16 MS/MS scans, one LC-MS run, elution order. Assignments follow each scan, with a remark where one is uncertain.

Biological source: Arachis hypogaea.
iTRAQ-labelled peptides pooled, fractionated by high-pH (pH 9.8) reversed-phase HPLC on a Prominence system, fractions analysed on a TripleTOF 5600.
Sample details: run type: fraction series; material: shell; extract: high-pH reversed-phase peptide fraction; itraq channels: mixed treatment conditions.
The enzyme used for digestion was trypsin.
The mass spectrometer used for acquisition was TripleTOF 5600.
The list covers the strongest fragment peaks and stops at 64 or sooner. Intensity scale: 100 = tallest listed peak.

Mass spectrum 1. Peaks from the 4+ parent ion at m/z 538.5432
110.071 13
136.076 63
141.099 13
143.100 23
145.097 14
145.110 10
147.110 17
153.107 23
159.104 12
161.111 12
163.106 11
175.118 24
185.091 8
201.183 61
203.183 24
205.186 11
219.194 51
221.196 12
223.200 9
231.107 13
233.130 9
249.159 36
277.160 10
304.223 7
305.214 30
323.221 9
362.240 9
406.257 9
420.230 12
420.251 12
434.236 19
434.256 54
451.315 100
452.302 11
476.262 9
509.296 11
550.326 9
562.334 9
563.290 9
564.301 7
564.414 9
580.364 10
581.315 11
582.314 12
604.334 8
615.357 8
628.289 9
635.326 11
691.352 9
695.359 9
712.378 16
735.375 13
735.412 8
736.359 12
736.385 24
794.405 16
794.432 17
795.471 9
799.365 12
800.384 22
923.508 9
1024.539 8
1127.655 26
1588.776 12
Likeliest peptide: (+304.21)-EFNK(+304.21)TEDDLK(+304.21)
Confidence in the match: 0.99
Also possible: none
Elemental formula: C74[13C]21H155N22[15N]3O30
Backbone bonds with an ion: 7 of 9
Measured neutral mass: 2150.144 Da
Explained peaks:
451.315	y1
434.256	b1
1127.655	b4
794.405	b8 2+
581.315	b2
923.508	y5
406.257	a1
695.359	b3
1024.539	y6

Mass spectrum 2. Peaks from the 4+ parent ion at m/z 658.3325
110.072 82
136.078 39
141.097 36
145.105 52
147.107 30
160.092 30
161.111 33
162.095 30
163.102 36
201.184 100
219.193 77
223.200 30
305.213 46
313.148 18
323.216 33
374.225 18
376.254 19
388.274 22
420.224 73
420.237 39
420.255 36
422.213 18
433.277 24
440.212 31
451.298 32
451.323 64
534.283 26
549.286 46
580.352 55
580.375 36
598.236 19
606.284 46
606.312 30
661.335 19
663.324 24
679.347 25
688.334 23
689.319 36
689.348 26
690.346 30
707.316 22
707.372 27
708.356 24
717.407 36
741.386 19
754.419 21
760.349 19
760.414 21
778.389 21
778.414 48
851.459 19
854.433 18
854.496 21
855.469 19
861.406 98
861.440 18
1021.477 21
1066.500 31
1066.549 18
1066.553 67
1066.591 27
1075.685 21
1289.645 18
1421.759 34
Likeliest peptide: (+304.21)-DEGTATATSALEIPDHHEK(+304.21)
Confidence in the match: 0.99
Also possible: none
Elemental formula: C98[13C]14H180N30[15N]2O40
Backbone bonds with an ion: 9 of 18
Measured neutral mass: 2629.301 Da
Explained peaks:
110.072	imm H
1066.553	y6
451.323	y1
580.352	y2
305.213	tag ion
549.286	b2
420.237	b1
717.407	y3
1421.759	y9
606.312	b3
689.348	b4-H2O
778.389	b5
861.440	b6-H2O

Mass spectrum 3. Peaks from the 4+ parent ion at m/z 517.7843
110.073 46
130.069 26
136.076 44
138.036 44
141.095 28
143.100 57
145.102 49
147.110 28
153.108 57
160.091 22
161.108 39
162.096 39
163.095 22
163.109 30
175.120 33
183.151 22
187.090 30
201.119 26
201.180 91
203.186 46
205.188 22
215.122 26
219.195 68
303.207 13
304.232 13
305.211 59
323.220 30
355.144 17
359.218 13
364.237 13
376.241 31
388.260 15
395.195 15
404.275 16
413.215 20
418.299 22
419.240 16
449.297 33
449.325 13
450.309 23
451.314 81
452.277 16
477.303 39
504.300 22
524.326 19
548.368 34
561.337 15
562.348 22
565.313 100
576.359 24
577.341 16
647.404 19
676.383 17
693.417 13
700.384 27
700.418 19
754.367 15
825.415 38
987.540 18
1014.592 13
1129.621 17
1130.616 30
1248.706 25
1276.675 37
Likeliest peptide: (+304.21)-AQGRPLSDFVNQK(+304.21)
Confidence in the match: 0.99
Also possible: none
Elemental formula: C77[13C]14H150N26[15N]2O26
Backbone bonds with an ion: 9 of 12
Measured neutral mass: 2067.108 Da
Explained peaks:
565.313	b8 2+
451.314	y1
305.211	tag ion
1276.675	b9
376.241	b1
504.300	b2
562.348	y2-NH3
700.418	b4-NH3
676.383	y9 2+
1129.621	b8
561.337	b3
693.417	y3
359.218	b4 2+
1014.592	b7

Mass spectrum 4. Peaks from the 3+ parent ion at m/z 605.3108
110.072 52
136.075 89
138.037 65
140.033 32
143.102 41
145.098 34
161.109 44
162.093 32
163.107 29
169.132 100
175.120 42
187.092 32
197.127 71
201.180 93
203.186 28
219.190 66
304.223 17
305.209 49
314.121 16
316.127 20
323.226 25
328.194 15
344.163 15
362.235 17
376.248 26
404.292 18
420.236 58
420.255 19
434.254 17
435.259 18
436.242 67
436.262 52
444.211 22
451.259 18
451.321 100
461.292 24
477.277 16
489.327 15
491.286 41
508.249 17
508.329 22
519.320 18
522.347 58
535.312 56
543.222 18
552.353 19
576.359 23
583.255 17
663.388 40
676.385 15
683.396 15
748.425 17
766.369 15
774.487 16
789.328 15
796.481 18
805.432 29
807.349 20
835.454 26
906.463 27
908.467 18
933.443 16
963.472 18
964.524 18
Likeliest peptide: (+304.21)-MVQSTGAANAQYLR
Confidence in the match: 0.90
Also possible: none
Elemental formula: C70[13C]7H128N23[15N]O24S
Backbone bonds with an ion: 6 of 13
Measured neutral mass: 1812.911 Da
Explained peaks:
136.075	imm Y
436.242	b1
535.312	b2
305.209	tag ion
175.120	y1
906.463	y8
908.467	b6
451.259	y3
963.472	y9

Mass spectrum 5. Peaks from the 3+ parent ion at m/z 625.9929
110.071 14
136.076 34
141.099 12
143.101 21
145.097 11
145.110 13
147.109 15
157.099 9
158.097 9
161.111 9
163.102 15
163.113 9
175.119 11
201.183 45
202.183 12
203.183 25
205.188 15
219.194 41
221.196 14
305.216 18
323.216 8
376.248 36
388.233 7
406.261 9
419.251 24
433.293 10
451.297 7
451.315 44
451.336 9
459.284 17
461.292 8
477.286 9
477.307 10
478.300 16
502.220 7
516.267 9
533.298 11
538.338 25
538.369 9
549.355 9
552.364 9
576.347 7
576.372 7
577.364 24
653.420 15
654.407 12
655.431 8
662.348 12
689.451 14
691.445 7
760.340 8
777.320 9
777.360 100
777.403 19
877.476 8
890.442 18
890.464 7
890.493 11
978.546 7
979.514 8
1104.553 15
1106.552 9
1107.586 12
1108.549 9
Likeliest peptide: (+304.21)-NGGEDLVDAYSK(+304.21)
Confidence in the match: 0.99
Also possible: none
Elemental formula: C67[13C]14H130N20[15N]2O28
Backbone bonds with an ion: 8 of 11
Measured neutral mass: 1874.957 Da
Explained peaks:
777.360	b5
451.315	y1
136.076	imm Y
538.338	y2
419.251	b1
890.442	b6
1104.553	b8
662.348	b4
533.298	b3
516.267	b3-NH3
760.340	b5-NH3

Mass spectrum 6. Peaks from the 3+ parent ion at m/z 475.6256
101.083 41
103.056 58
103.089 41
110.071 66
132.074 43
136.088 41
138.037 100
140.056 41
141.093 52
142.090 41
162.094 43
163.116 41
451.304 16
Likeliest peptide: (+304.21)-APVAAPPQGLTV
Confidence in the match: 0.60
Also possible: none
Measured neutral mass: 1423.855 Da
Explained peaks: no assignments

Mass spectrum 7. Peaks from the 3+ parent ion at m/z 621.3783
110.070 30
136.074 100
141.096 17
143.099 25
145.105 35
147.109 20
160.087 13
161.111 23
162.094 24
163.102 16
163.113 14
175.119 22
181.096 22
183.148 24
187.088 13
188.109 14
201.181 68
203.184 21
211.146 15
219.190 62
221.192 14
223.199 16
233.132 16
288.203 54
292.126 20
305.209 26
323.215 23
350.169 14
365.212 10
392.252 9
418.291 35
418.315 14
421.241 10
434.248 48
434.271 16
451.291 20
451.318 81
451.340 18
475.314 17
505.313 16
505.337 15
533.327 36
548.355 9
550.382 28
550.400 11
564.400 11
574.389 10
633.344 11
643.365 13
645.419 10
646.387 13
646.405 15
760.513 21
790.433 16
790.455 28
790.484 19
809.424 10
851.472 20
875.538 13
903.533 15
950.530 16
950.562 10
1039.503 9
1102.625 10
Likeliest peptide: (+304.21)-EVISGLQAPIVK(+304.21)
Confidence in the match: 0.99
Also possible: none
Elemental formula: C71[13C]14H148N20[15N]2O23
Backbone bonds with an ion: 8 of 11
Measured neutral mass: 1861.113 Da
Explained peaks:
451.318	y1
434.248	b1
533.327	b2
790.455	b5
550.382	y2
305.209	tag ion
760.513	y4
505.337	a2
646.405	b3
903.533	b6
875.538	a6
1102.625	b8

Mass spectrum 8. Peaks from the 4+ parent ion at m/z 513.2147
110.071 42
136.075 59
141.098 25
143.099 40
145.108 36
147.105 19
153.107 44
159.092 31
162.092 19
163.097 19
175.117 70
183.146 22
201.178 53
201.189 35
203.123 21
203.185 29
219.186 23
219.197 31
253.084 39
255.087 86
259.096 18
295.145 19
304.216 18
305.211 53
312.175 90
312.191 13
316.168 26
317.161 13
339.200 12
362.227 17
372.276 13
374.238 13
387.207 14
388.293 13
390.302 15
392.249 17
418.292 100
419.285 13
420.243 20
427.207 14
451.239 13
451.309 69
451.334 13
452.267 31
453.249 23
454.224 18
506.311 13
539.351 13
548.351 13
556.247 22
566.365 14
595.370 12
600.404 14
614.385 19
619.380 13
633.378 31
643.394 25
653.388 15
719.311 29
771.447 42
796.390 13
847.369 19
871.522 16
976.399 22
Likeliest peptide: (+304.21)-FNDDFMEQYEDHR
Confidence in the match: 0.99
Also possible: none
Elemental formula: C82[13C]7H124N23[15N]O30S
Backbone bonds with an ion: 8 of 12
Measured neutral mass: 2048.830 Da
Explained peaks:
312.175	y2
175.117	y1
136.075	imm Y
305.211	tag ion
110.071	imm H
719.311	y5
976.399	y7
556.247	y4
847.369	y6
427.207	y3
796.390	b4

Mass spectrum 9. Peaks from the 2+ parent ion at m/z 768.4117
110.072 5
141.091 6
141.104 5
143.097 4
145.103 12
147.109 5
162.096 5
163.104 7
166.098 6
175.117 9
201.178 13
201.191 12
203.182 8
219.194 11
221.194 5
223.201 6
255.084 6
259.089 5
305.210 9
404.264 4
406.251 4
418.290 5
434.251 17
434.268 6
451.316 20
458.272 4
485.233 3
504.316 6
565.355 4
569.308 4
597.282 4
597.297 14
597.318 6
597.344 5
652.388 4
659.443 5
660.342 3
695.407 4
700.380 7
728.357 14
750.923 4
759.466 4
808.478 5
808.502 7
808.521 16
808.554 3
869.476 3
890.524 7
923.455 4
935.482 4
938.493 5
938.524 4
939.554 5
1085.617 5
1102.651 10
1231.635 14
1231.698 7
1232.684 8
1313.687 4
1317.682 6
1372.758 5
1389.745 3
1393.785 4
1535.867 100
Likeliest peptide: (+304.21)-EYMRNSK(+304.21)
Confidence in the match: 0.90
Also possible: none
Elemental formula: C52[13C]14H110N18[15N]2O19S
Backbone bonds with an ion: 5 of 6
Measured neutral mass: 1534.809 Da
Explained peaks:
451.316	y1
434.251	b1
728.357	b3
305.210	tag ion
808.502	y4
597.318	b2
652.388	y3

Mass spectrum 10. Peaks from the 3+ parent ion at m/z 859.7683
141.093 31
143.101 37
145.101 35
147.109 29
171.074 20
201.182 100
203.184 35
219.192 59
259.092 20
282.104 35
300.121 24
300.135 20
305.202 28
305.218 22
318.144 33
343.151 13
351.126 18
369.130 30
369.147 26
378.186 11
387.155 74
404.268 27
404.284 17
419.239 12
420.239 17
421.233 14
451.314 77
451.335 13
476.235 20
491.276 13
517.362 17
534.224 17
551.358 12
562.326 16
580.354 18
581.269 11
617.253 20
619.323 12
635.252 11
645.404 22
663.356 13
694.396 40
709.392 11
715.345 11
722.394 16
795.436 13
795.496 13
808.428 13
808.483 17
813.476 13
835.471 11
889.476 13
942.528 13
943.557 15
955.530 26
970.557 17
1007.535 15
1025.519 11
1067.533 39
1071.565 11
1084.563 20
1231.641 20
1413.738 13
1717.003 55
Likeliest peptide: (+42.01)-SSTSFTFNK(+304.21)FEFNNEK(+304.21)
Confidence in the match: 0.90
Also possible: none
Elemental formula: C103[13C]14H173N27[15N]2O36
Backbone bonds with an ion: 7 of 15
Measured neutral mass: 2576.283 Da
Explained peaks:
451.314	y1
387.155	b4-H2O
694.396	y3
1067.533	y6-NH3
300.121	b3-H2O
1084.563	y6
1231.641	y7
580.354	y2
534.224	b5-H2O
808.428	y4
889.476	y9 2+
635.252	b6-H2O

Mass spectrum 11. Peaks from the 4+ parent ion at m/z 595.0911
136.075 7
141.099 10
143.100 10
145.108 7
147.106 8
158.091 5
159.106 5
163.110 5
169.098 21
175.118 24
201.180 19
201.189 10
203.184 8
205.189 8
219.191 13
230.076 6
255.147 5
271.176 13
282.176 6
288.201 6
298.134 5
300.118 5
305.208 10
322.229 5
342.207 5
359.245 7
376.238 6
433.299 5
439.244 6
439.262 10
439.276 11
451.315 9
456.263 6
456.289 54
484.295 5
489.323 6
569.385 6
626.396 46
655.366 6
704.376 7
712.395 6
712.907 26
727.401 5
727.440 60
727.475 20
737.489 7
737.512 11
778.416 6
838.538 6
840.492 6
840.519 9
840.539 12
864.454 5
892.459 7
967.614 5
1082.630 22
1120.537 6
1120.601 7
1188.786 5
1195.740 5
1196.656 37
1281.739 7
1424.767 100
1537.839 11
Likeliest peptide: (+304.21)-K(+304.21)TEDNLDILTGLPAIR
Confidence in the match: 0.99
Also possible: none
Elemental formula: C91[13C]14H181N27[15N]2O32
Backbone bonds with an ion: 13 of 15
Measured neutral mass: 2376.335 Da
Explained peaks:
1424.767	b7
727.440	y7
456.289	y4
626.396	y6
1196.656	b5
712.907	b7 2+
175.118	y1
1082.630	b4
169.098	PA internal
271.176	y2-NH3
840.539	y8
1537.839	b8
737.512	b1
439.262	y4-NH3
359.245	y3
704.376	b7-NH3 2+
230.076	DN internal
288.201	y2
569.385	y5
967.614	b3
158.091	y1-NH3

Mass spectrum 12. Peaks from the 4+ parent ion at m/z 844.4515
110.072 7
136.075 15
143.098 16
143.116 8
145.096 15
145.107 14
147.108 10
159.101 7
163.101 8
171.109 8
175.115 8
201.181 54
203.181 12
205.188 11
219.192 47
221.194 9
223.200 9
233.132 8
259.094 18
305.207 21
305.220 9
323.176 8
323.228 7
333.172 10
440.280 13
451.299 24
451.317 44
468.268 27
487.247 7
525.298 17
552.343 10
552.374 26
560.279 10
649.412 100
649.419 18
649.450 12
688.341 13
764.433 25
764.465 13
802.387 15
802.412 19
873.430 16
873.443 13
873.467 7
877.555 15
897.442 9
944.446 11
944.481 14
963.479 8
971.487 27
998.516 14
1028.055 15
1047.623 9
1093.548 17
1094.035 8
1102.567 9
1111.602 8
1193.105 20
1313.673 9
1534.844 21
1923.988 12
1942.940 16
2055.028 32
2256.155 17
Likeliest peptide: (+304.21)-YGYNAATGK(+304.21)YEDLMAAGIIDPTK(+304.21)
Confidence in the match: 0.99
Also possible: none
Elemental formula: C131[13C]21H240N35[15N]3O45S
Backbone bonds with an ion: 16 of 22
Measured neutral mass: 3373.777 Da
Explained peaks:
451.317	y1
2055.028	b13
468.268	b1
971.487	b12 2+
552.374	y2
764.433	y4
1534.844	b9
1193.105	b17 2+
802.412	b4
649.419	y3
1093.548	b14 2+
525.298	b2
1028.055	b13 2+
136.075	imm Y
944.481	b6
440.280	a1
873.443	b5
1923.988	b12-H2O
1102.567	b8
1047.623	y7

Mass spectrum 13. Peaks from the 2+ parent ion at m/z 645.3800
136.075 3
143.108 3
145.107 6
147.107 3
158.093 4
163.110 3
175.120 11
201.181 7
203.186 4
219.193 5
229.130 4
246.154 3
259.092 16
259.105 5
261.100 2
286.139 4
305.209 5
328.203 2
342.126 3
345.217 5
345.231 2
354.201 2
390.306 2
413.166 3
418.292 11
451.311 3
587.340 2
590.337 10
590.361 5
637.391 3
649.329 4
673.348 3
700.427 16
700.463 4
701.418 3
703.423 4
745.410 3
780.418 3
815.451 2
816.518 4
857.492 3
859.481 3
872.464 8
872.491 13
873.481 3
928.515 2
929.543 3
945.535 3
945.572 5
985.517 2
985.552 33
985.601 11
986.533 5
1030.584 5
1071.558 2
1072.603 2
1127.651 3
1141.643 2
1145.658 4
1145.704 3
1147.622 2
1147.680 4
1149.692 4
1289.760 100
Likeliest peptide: (+304.21)-LGDLLEVAR
Confidence in the match: 0.99
Also possible: none
Elemental formula: C50[13C]7H100N15[15N]O17
Backbone bonds with an ion: 8 of 8
Measured neutral mass: 1288.745 Da
Explained peaks:
1289.760	precursor
700.427	y6
872.491	y8
175.120	y1
418.292	b1
590.337	b3
305.209	tag ion
345.217	y3
945.572	b6
286.139	GDL internal
158.093	y1-NH3
816.518	b5
229.130	y2-NH3
703.423	b4
246.154	y2
390.306	a1
815.451	y7
328.203	y3-NH3
587.340	y5

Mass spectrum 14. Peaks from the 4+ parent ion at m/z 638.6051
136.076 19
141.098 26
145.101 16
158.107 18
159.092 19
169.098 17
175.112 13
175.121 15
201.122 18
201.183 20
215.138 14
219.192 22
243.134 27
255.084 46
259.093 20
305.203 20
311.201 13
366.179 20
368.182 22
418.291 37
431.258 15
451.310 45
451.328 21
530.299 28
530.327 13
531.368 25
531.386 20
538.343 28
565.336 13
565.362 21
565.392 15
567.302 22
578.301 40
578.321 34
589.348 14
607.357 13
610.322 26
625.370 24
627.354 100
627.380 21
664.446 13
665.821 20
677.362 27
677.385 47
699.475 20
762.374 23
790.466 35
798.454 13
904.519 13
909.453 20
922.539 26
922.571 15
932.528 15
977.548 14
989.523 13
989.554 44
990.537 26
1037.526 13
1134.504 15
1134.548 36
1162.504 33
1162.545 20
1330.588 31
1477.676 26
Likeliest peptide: (+304.21)-SADVLAAGLLEVADPSLSSK(+304.21)
Confidence in the match: 0.90
Also possible: none
Elemental formula: C98[13C]14H191N27[15N]2O37
Backbone bonds with an ion: 9 of 19
Measured neutral mass: 2550.391 Da
Explained peaks:
677.385	b4
451.310	y1
989.554	b8
578.301	b3
790.466	b5
538.343	y2
922.539	y6
625.370	y3
932.528	b7
607.357	y3-H2O
904.519	y6-H2O

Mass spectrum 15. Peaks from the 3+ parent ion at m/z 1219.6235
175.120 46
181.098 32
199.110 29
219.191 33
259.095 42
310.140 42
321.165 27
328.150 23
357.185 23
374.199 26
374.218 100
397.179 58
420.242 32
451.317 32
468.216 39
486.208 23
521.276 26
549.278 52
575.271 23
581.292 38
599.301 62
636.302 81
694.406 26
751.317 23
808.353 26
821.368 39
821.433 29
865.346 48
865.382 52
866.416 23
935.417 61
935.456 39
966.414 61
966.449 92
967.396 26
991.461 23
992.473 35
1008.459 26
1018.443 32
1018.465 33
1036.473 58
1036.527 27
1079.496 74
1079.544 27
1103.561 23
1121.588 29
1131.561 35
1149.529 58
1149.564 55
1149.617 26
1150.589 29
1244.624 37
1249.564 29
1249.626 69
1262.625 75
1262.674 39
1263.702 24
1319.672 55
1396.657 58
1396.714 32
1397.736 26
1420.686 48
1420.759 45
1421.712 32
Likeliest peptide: (+304.21)-DETGNNTILGTPTESALLEFGLLTGGDFDAQR
Confidence in the match: 0.90
Also possible: none
Elemental formula: C151[13C]7H250N41[15N]O57
Backbone bonds with an ion: 15 of 31
Measured neutral mass: 3655.849 Da
Explained peaks:
374.218	y3
636.302	y5
1079.496	y10
1249.626	y12
599.301	PTESAL internal
966.414	y9
1036.473	b7
1149.564	b8
1319.672	b10
865.382	y8
549.278	b2
175.120	y1
310.140	y5-NH3 2+
935.456	b6
1262.674	b9
1244.624	b9-H2O
1131.561	b8-H2O
1018.465	b7-H2O
420.242	b1
808.353	y7
357.185	y3-NH3
328.150	PTE internal

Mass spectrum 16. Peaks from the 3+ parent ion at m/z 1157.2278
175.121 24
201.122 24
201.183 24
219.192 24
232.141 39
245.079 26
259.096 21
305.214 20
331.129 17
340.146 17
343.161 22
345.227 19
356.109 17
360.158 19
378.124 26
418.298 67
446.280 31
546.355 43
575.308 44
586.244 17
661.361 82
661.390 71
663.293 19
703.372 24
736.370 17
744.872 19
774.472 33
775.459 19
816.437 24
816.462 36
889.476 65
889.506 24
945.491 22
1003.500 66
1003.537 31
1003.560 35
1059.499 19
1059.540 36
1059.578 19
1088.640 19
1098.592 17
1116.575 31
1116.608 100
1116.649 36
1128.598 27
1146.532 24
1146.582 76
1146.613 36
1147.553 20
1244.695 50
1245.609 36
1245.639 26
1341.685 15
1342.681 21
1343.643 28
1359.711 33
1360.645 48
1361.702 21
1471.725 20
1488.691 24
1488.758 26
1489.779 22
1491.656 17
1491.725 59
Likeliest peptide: (+304.21)-IQDIDNLQDEMMDLMDVSNEIQETLGR
Confidence in the match: 0.99
Also possible: none
Elemental formula: C136[13C]7H237N38[15N]O54S3
Backbone bonds with an ion: 23 of 26
Measured neutral mass: 3468.662 Da
Explained peaks:
1116.608	b7
1146.582	y10
661.390	b3
418.298	b1
1491.725	y13
1244.695	b8
1360.645	y12
575.308	y5
546.355	b2
232.141	y2
1059.540	y9
816.462	y7
774.472	b4
1359.711	b9
1003.537	b6
446.280	y4
1343.643	y12-NH3
1245.639	y11
1488.758	b10
245.079	DE internal
703.372	y6
889.506	b5
175.121	y1
945.491	y8
343.161	IDN internal
1342.681	b9-NH3
305.214	tag ion
1471.725	b10-NH3
360.158	MDL internal
345.227	y3
1098.592	b7-H2O
1341.685	b9-H2O